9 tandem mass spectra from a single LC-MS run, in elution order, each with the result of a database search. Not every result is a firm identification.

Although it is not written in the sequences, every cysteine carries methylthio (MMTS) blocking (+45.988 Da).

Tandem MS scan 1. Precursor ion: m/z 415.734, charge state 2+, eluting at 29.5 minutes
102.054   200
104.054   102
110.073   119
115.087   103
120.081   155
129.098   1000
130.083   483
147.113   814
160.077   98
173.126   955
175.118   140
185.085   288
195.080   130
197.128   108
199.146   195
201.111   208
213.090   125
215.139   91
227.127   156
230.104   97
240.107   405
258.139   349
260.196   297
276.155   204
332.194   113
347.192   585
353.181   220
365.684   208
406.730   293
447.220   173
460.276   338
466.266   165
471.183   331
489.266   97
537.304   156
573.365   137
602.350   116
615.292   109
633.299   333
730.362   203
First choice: QEIIAEK (0.90)
Stretches of unproven order: Q1-E2
Explained peaks: 147.113 (y1) | 276.155 (y2) | 347.192 (y3) | 460.276 (y4) | 573.365 (y5) | 353.181 (b3-H2O) | 466.266 (b4-H2O) | 537.304 (b5-H2O) | 406.730 (prec-H2O²⁺) | 102.054 (imm E)

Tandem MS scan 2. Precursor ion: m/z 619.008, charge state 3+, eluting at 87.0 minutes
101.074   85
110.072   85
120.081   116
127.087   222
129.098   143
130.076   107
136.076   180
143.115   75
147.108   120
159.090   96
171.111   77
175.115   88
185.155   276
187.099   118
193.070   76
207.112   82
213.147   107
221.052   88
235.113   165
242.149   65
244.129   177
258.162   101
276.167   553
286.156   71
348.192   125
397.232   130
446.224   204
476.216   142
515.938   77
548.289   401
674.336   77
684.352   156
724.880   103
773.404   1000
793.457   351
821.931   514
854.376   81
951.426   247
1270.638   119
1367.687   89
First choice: LVPPFRPQVTSEIDTR (0.90)
Stretches of unproven order: L1-V2, F5-D14, T15-R16
Explained peaks: 276.167 (y2) | 724.880 (y12²⁺) | 773.404 (y13²⁺) | 515.938 (y13³⁺) | 821.931 (y14²⁺) | 548.289 (y14³⁺) | 244.129 (y4-NH3²⁺) | 120.081 (imm F)

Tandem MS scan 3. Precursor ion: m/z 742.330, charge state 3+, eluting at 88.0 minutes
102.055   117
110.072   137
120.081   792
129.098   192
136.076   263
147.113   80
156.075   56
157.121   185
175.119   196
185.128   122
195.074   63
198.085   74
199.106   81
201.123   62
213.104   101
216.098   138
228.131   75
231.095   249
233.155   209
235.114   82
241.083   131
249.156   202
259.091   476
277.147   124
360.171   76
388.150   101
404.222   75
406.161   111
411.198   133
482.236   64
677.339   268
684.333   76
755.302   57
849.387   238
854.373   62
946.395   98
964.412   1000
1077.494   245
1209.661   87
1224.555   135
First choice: unassigned

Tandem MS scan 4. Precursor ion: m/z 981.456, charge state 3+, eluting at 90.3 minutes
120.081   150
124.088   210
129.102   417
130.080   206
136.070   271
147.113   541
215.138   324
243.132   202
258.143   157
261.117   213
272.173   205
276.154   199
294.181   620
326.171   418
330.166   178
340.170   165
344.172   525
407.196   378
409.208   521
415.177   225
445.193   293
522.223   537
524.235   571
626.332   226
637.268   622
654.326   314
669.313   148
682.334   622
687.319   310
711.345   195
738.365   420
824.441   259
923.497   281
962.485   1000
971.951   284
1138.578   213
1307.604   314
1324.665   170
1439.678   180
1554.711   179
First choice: unassigned

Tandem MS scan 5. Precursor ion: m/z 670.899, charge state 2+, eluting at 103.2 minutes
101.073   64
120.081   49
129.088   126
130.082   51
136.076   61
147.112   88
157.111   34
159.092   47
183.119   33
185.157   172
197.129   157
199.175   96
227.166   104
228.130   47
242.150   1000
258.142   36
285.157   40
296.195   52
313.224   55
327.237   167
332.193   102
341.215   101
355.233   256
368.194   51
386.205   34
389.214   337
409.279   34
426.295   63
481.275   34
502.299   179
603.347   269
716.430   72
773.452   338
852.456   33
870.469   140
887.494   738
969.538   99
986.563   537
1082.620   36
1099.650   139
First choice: LQLNRSQRGLR (0.45)
Explained peaks: 716.430 (y6) | 986.563 (y8) | 1099.650 (y9) | 242.150 (b2) | 355.233 (b3) | 969.538 (y8-NH3) | 1082.620 (y9-NH3) | 327.237 (a3)

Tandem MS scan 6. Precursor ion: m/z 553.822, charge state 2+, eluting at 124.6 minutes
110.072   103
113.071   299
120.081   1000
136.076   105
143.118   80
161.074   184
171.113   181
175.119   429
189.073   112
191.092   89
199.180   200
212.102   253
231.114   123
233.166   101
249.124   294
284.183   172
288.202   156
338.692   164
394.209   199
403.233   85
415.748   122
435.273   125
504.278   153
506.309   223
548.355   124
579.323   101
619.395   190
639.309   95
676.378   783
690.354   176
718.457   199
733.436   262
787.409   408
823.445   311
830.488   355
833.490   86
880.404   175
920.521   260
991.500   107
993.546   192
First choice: IGIFPSAFVR (0.95)
Stretches of unproven order: S6-V9
Explained peaks: 175.119 (y1) | 579.323 (y5) | 676.378 (y6) | 338.692 (y6²⁺) | 823.445 (y7) | 993.546 (y9) | 171.113 (b2) | 143.118 (a2) | 120.081 (imm F)

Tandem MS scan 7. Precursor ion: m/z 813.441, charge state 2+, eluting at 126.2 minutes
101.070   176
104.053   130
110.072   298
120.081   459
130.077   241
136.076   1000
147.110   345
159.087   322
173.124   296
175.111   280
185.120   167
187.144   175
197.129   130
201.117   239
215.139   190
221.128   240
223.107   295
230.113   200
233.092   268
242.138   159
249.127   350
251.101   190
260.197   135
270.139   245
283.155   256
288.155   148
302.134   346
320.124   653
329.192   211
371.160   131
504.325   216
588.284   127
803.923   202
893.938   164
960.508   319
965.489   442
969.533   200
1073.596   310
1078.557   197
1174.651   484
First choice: YSSITLNNDIMLIK with an M+1 precursor (0.80)
Explained peaks: 147.110 (y1) | 260.197 (y2) | 504.325 (y4) | 960.508 (y8) | 1073.596 (y9) | 1174.651 (y10) | 251.101 (b2) | 233.092 (b2-H2O) | 320.124 (b3-H2O) | 223.107 (a2) | 803.923 (prec-H2O²⁺) | 187.144 (int(IT-CO)) | 197.129 (int(IT-H2O)) | 215.139 (int(IT)) | 288.155 (int(SSI)) | 104.053 (imm M) | 136.076 (imm Y)

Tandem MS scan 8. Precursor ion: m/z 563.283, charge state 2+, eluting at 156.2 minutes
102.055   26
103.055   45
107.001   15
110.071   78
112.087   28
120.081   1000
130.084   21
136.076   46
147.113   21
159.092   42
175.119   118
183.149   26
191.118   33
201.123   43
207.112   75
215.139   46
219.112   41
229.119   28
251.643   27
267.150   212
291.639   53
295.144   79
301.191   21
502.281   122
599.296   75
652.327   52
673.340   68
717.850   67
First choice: none found

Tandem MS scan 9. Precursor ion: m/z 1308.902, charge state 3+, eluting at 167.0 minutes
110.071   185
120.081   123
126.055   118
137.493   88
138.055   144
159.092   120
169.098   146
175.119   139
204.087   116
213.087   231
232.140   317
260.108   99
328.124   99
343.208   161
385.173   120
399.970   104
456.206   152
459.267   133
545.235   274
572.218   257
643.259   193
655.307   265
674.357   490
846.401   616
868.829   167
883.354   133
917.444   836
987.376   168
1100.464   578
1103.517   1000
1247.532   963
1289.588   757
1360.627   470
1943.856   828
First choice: unknown

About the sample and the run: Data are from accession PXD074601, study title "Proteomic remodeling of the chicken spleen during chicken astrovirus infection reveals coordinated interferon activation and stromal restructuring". Material from Gallus gallus was analysed. Sample conditions: strain: specific-pathogen-free White Leghorn; material: spleen; time: 4 days post-infection. The enzyme used for digestion was trypsin. The peptides were measured on Q Exactive.